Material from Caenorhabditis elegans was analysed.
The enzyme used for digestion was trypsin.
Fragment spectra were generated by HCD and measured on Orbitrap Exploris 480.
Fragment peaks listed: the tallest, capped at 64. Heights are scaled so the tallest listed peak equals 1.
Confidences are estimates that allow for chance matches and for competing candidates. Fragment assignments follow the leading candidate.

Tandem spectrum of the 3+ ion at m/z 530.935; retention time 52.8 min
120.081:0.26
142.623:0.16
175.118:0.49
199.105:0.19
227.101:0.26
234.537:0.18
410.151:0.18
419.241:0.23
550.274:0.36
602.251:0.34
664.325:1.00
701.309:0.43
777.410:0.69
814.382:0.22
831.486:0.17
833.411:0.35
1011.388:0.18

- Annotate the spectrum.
  175.118 (y1), 419.241 (y3), 550.274 (y4), 664.325 (y5), 777.410 (y6), 602.251 (b5), 701.309 (b6), 814.382 (b7), 227.101 (b2-NH3)

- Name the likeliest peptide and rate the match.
  DKNEDVLLNMMIR [confident, 99%]

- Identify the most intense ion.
  The signal at m/z 664.325 is annotated y5: the last 5 residues (NMMIR), charge 1+.